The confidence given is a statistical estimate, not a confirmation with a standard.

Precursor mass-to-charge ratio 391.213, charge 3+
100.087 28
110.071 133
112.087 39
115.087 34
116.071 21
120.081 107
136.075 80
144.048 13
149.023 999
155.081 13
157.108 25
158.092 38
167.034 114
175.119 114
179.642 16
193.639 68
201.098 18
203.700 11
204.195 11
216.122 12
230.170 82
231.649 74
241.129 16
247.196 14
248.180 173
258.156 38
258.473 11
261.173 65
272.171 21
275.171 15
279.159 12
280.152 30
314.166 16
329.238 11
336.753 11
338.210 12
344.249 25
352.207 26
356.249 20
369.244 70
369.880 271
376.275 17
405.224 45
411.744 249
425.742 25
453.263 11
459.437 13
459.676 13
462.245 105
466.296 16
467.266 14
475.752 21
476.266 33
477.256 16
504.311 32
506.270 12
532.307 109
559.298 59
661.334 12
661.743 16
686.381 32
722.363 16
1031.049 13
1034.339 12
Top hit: [TMT6plex]-RYPGFM[Oxidation]R
Assignment confidence: very high
Modified residues: a TMT 6/10/11-plex tag on the N-terminus and oxidation on M6 | Formula: C50[13C]4H83N14[15N]O12S | Theoretical neutral mass: 1170.6171 Da | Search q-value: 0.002 | Protein match: Serrate RNA effector molecule homolog (Srrt, Q99MR6) | Protein's organism: Mus musculus | Residues the ladder does not order: P3-G4
Peak annotations: 175.119 [y1] | 193.639 [b1²⁺] | 275.171 [b2²⁺] | 352.207 [b4²⁺] | 425.742 [b5²⁺] | 157.108 [y1-H2O] | 158.092 [y1-NH3] | 258.156 [y2-CH4SO] | 405.224 [y3-CH4SO] | 462.245 [y4-CH4SO] | 559.298 [y5-CH4SO] | 722.363 [y6-CH4SO] | 532.307 [b2-NH3] | 686.381 [b4-NH3] | 369.880 [parent-CH4SO³⁺] | 112.087 [imm(R-NH3)] | 120.081 [imm(F)] | 136.075 [imm(Y)] | 230.170 [intact tag]

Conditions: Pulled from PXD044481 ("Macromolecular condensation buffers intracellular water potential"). Sampled organism(s): Mus musculus. The sample: material: primary lung fibroblasts; tmt channels: control, hypoosmotic, hyperosmotic, low temperature, high temperature (duplicates) mixed in one run. The sample was digested using trypsin. Fragmentation by HCD; spectra measured on Q Exactive.